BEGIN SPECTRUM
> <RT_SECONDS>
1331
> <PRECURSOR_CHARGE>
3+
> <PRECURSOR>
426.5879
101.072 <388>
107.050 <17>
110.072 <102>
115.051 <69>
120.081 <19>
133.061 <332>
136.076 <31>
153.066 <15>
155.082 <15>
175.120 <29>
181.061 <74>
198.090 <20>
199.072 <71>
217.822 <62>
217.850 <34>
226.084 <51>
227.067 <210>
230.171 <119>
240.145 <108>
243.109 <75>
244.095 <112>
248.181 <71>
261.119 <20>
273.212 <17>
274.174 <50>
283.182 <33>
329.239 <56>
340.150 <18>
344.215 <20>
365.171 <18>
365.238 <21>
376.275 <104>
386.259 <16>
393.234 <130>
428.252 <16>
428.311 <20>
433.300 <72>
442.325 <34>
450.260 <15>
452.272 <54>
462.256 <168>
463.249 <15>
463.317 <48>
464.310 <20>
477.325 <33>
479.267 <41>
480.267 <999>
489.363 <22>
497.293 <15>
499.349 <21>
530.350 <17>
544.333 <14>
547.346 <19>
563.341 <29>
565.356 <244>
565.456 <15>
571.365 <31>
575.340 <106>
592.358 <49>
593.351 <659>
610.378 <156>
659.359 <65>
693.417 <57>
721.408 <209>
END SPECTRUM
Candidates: {"[+229.1629]-NLSDAATK[+229.1629]": 0.90}
PTMs: a TMT 6/10/11-plex tag on the N-terminus and a TMT 6/10/11-plex tag on K8
Chemical formula: C49[13C]8H98N12[15N]2O18
Mass error: +2.0 ppm
Bond coverage: 5 of 7
Protein match: Catenin beta-1 (Ctnnb1, Q9WU82)
Species: Rattus norvegicus
Order not fixed by the main ion series: L2-S3
Peak assignments:
  376.28 y1
  477.33 y2
  344.22 b1
  544.33 b3
  659.36 b4
  530.35 y3-H2O
  230.17 intact tag

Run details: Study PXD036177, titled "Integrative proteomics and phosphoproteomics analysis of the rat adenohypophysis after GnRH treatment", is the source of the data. The biological source of the sample is Rattus norvegicus. Experimental condition: material: adenohypophysis; multiplexed conditions: negative control and GnRH (gonadorelin) treated. Protease for the digest: trypsin. Recorded with HCD fragmentation (instrument: Q Exactive HF).